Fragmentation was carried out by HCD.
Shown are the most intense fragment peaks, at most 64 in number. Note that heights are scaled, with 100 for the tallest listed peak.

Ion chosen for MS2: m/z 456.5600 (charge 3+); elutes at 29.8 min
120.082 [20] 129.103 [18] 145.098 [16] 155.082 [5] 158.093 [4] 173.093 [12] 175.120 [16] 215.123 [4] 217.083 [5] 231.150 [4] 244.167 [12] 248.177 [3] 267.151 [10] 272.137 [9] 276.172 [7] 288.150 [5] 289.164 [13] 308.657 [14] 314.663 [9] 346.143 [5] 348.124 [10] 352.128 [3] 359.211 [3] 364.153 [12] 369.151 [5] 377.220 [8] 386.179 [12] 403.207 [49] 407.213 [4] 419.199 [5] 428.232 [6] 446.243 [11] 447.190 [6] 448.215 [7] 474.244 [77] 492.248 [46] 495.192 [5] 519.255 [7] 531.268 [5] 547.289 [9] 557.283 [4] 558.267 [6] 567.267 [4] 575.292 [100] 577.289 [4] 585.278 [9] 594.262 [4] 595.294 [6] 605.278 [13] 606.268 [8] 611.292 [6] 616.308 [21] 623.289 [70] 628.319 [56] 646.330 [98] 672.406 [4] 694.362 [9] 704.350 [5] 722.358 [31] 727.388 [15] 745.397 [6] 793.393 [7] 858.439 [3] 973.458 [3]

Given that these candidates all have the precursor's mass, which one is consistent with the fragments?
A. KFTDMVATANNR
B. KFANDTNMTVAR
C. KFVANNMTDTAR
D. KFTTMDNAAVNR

KFTDMVATANNR, choice A.

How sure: fairly confident
Interpreted peaks: 120.08 = immonium F; 145.10 = internal-AT-CO; 155.08 = internal-AT-H2O; 158.09 = y1-NH3+; 173.09 = internal-AT; 175.12 = y1+; 217.08 = internal-TD; 248.18 = a2+; 272.14 = y2-NH3+; 276.17 = b2+; 288.15 = y5++; 289.16 = y2+; 314.66 = y6-H2O++; 346.14 = internal-DMV; 348.12 = internal-TDM; 359.21 = b3-H2O+; 364.15 = internal-FTD; 377.22 = b3+; 386.18 = y3-NH3+; 403.21 = y3+; 447.19 = internal-TDMV; 474.24 = y4+; 492.25 = b4+; 495.19 = internal-FTDM; 557.28 = y5-H2O+; 558.27 = y5-NH3+; 575.29 = y5+; 595.29 = a5+; 605.28 = b5-H2O+; 606.27 = b5-NH3+; 611.29 = y11-H2O++; 623.29 = b5+; 628.32 = y6-H2O+; 646.33 = y6+; 694.36 = a6+; 704.35 = b6-H2O+; 722.36 = b6+; 727.39 = y7-H2O+; 745.40 = y7+; 793.39 = b7+; 973.46 = y9-H2O+